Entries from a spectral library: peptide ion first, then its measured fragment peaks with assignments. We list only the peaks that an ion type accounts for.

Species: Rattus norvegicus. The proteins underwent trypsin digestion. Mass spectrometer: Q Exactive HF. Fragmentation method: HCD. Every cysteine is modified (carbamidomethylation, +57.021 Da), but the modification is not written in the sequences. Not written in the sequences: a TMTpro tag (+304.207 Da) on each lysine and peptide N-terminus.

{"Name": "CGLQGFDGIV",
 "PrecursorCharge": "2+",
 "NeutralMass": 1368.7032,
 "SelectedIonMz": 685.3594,
 "m_z": [120.081, 143.118, 158.092, 171.113, 177.102, 186.087, 205.097, 263.103, 305.214, 320.124, 437.251, 465.245, 522.267, 607.356, 635.351, 735.415, 763.410, 803.403, 820.431, 1082.526, 1139.547],
 "rel": [1.00, 0.21, 0.03, 0.08, 0.28, 0.05, 0.12, 0.06, 0.30, 0.13, 0.05, 0.22, 0.80, 0.42, 0.66, 0.08, 0.37, 0.05, 0.34, 0.11, 0.08],
 "ann": ["imm(F)", "int(GL-CO)", "int(QG-CO)", "int(GL)", "int(GF-CO)", "int(QG)", "int(GF)", "int(FD)", "intact tag", "int(GFD)", "a1", "b1", "b2", "a3", "b3", "a4", "b4", "b5-NH3", "b5", "b7", "b8"]}
Match probability: 0.99